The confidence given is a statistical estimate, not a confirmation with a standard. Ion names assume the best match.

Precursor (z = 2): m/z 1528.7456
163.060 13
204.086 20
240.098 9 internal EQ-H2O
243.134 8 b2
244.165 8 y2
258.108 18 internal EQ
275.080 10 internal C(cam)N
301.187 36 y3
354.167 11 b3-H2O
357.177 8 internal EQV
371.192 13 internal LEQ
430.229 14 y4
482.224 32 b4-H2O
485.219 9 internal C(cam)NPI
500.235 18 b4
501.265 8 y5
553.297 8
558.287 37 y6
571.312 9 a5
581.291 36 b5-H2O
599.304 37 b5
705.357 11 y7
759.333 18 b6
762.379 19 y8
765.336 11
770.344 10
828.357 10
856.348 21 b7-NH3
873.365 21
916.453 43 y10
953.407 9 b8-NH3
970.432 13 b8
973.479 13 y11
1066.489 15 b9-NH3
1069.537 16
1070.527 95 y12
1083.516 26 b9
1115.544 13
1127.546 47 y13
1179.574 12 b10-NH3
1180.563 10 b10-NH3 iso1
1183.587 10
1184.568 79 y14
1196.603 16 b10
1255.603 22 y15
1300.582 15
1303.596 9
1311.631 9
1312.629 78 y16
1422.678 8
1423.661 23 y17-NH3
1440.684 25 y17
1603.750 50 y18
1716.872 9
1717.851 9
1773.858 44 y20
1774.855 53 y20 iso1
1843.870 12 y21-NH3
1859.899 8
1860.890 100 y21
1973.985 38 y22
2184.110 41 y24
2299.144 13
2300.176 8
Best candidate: ELEQVC(cam)NPIISGLYQGAGGPGPGGFGAQ(deam)GPK
How sure: 99%
Chemical formula: C134H206N36O44S
Monoisotopic mass: 3055.4709 Da
Error: +1.9 ppm
Backbone bonds with an ion: 25 of 30
Measured neutral mass: 3055.477 Da
Order not fixed by the main ion series: E1-L2, E3-Q4, G12-L13, P22-G23, P30-K31

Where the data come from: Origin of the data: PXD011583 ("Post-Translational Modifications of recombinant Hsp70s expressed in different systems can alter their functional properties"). Conditions of this sample: extract: in-gel trypsin digest. Acquisition instrument: Q Exactive.